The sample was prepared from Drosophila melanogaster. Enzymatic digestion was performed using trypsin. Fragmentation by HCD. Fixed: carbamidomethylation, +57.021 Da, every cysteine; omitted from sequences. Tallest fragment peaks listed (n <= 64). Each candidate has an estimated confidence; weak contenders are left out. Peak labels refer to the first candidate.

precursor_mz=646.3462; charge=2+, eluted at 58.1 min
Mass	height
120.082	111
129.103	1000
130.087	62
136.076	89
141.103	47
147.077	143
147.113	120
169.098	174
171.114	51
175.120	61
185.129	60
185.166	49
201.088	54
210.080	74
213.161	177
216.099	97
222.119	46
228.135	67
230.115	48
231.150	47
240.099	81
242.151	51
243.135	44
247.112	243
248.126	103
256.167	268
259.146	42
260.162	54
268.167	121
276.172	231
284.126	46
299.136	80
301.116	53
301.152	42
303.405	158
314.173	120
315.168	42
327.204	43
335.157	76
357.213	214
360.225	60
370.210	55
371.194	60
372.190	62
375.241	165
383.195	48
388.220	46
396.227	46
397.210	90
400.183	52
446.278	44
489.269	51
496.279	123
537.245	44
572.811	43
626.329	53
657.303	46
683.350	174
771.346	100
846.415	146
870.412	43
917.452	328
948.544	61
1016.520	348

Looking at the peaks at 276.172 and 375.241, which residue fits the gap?
A residue mass of 99.068, that of valine (V), matches the observed gap of 99.069.

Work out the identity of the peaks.
y1 147.113; y3 360.225; y4 489.269; y5 626.329; y6 683.350; y7 846.415; y8 917.452; y9 1016.520; y10 2+ 572.811; b2 276.172; b3 375.241; b4 446.278; y1-H2O 129.103; y1-NH3 130.087; b2-NH3 259.146; Imm-F 120.082; Imm-Y 136.076

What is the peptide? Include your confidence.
{"FKVAYGHENVK": 0.99}